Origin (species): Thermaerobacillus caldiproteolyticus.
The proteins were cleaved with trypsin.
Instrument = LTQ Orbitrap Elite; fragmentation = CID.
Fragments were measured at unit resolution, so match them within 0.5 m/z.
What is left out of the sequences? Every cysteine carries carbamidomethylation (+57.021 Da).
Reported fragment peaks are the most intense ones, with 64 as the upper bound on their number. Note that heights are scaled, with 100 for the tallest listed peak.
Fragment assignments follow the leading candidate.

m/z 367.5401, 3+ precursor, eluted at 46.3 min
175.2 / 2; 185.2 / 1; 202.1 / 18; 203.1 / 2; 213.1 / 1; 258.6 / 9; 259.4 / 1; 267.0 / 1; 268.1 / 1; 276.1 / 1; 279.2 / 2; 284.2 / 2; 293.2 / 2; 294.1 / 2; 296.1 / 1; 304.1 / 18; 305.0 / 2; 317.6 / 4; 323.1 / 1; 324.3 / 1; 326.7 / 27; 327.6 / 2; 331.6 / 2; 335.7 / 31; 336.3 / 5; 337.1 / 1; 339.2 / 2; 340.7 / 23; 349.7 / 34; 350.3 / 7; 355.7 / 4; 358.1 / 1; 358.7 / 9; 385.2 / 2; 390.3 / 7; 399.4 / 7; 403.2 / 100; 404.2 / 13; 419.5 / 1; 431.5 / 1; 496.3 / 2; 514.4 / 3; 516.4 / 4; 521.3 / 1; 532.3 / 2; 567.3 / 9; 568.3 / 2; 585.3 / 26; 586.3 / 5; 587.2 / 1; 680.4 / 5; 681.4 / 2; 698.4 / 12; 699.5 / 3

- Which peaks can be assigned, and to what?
  * 202.1 = y3++
* 258.6 = y4++
* 293.2 = b5++
* 304.1 = y2
* 340.7 = b6-H2O++
* 349.7 = b6++
* 403.2 = y3
* 404.2 = y3 isotope
* 514.4 = b4
* 516.4 = y4
* 567.3 = b5-H2O
* 585.3 = b5
* 586.3 = b5 isotope
* 680.4 = b6-H2O
* 681.4 = b6-H2O isotope
* 698.4 = b6
* 699.5 = b6 isotope

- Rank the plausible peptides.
  ERLDAIVER (99%)

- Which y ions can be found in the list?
  y2, y3 and y4.

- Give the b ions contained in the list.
  b4, b5 and b6.